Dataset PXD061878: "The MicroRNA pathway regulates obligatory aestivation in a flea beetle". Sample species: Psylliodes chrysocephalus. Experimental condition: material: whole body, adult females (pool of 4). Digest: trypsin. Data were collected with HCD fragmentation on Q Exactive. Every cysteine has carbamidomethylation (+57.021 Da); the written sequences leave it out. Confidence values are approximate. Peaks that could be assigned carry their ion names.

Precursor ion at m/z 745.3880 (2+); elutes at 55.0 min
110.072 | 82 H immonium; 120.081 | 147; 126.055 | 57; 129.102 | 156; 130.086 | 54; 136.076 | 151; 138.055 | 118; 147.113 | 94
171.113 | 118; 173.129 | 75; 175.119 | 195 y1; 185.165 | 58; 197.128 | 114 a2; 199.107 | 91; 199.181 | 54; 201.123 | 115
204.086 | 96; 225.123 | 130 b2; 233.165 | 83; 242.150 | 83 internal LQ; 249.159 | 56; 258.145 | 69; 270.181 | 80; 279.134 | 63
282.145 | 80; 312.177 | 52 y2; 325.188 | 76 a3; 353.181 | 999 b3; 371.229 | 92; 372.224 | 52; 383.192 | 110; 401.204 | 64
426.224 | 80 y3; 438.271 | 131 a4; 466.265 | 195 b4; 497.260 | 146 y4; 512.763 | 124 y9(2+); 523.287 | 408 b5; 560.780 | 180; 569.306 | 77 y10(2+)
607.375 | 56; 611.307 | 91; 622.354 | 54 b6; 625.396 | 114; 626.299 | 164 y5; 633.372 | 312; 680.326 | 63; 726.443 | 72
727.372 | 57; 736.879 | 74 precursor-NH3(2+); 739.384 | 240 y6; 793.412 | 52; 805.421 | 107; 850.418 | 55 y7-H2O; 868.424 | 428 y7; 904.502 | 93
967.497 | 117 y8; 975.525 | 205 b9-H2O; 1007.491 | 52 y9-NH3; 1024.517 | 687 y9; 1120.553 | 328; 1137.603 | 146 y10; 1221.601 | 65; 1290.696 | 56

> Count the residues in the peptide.
The peptide is 13 residues long.

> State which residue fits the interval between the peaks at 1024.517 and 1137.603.
The gap amounts to 113.086; the matching residue is leucine or isoleucine (L/I) at residue mass 113.084.

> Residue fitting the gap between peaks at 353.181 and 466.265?
Gap 113.084: leucine or isoleucine (L/I), residue mass 113.084.

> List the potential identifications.
[Gln->pyro-Glu]-QLQIGVELEANHR
Confidence in the match: 90%
Close rivals: n/a
Another precursor seems to contribute: LGVTPTEIAEGFEK (2+), giving y1 147.113, b2 171.113, b3 270.181, b4 371.229, y6 680.326, y7 793.412, y10 1120.553, y11 1221.601